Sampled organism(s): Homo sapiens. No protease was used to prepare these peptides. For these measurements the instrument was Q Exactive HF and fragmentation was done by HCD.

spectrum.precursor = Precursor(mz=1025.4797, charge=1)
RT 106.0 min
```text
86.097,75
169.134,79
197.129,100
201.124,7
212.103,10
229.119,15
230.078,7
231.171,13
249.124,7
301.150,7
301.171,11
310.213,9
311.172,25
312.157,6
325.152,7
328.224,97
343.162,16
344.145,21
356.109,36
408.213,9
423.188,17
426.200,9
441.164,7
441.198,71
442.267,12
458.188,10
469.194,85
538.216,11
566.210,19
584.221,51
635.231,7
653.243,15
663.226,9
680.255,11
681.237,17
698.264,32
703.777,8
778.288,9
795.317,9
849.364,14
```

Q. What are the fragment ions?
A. 231.171 [y2 +VL] | 328.224 [y3 +P] | 442.267 [y4 +N] | 356.109 [b3 +[Gln->pyro-Glu]-QED] | 469.194 [b4 +L] | 584.221 [b5 +D] | 698.264 [b6 +N] | 795.317 [b7 +P] | 310.213 [y3-H2O] | 566.210 [b5-H2O] | 680.255 [b6-H2O] | 681.237 [b6-NH3] | 778.288 [b7-NH3] | 441.198 [a4] | 169.134 [int. PV-CO] | 197.129 [int. PV] | 201.124 [int. DL-CO] | 212.103 [int. NP] | 229.119 [int. DL] | 230.078 [int. DN] | 311.172 [int. NPV] | 343.162 [int. LDN] | 344.145 [int. DLD] | 426.200 [int. DNPV] | 458.188 [int. DLDN] | 86.097 [imm L/I]

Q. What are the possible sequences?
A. [Gln->pyro-Glu]-QEDLDNPVL
Confidence: confident

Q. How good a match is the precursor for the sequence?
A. That is an error of +1.1 ppm, since the calculated m/z is 1025.4786.

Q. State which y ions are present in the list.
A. y2, y3 and y4.

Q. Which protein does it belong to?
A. Ankyrin repeat and KH domain-containing protein 1 (ANKHD1, Q8IWZ3), residues 110 to 118.

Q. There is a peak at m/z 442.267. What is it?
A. Peak at m/z 442.267, assigned y4: the last 4 residues (NPVL), charge 1+.